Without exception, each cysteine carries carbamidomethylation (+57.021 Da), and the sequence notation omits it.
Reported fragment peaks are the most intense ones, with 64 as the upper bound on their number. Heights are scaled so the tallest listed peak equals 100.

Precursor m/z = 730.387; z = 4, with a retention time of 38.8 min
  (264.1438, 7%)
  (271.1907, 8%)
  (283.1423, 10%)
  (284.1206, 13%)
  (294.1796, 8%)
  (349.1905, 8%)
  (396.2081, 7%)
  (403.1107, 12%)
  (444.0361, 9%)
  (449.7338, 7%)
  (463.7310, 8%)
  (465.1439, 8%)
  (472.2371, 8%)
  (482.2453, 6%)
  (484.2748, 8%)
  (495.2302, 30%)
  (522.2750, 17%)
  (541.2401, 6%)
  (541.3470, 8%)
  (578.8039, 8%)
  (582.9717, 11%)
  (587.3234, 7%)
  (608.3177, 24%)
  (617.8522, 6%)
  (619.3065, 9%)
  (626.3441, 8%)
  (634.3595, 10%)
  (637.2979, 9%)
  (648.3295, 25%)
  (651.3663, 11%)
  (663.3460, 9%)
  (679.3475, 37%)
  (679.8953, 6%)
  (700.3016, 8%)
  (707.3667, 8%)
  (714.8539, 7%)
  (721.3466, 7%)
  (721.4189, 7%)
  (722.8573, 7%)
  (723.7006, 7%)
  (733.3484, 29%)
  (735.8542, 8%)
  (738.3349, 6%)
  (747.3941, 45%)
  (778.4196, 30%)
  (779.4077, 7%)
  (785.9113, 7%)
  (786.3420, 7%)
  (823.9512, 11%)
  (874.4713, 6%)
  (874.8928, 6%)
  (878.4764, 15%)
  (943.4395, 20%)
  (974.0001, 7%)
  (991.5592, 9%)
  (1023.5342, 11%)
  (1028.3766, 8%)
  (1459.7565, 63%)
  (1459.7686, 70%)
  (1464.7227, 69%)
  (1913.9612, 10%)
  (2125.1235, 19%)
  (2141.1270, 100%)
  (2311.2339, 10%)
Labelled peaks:
m/z 283.1423: internal PAN
m/z 495.2302: b6
m/z 522.2750: b12-NH3^2+
m/z 578.8039: b13-NH3^2+
m/z 587.3234: b13^2+
m/z 608.3177: b7
m/z 648.3295: y5
m/z 679.3475: b8
m/z 747.3941: y6
m/z 778.4196: b9
m/z 779.4077: b17-NH3^2+
m/z 785.9113: y13-NH3^2+
m/z 1459.7565: y12
m/z 1459.7686: p^2+
m/z 2141.1270: y19
m/z 2311.2339: y21
Interpretation: HGAGTAIAVPANIASKDELQNLVDETRK
Match confidence: good, 90%
PTMs: none
Chemical formula: C124H208N38O43
Monoisotopic mass: 2917.5257 Da
Share of listed intensity explained: 49%
Bonds covered: 8 of 27
Protein: D-xylose 1-dehydrogenase (CCNA_03172, A0A0H3CCJ8)
Protein positions: 56-83
Protein's organism: Caulobacter vibrioides
Stretches of unproven order: H1-A6, P10-I13, A14-K16, D17-L22, D24-K28

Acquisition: The sample under study is from Caulobacter vibrioides NA1000. The sample: strain: NA1000; material: whole cells. Proteolysis was carried out with trypsin. Which instrument? timsTOF Pro.